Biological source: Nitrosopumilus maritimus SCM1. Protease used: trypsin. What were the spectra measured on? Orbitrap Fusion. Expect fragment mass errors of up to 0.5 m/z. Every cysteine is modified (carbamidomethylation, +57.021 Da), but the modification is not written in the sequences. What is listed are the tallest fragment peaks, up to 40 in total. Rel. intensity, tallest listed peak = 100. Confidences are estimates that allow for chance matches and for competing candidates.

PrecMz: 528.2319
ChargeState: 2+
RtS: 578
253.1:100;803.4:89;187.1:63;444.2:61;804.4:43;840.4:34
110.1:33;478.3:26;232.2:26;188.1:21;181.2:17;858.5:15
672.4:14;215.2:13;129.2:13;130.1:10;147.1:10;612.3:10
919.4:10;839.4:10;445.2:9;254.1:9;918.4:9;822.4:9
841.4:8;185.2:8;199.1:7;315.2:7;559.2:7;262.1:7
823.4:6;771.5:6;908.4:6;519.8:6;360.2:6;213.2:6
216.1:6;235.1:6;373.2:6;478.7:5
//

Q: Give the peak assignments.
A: {"b2": 253.1, "y7": 803.4, "y4": 444.2, "y7 M+1": 804.4, "y2": 232.2, "y2-NH3": 215.2, "b5": 612.3, "y4 M+1": 445.2, "y8": 918.4, "y5": 559.2, "b2-H2O": 235.1}

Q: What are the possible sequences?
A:
1. HDPFDPDGR | 99%

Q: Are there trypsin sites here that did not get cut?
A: None present.

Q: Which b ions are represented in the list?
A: b2 and b5.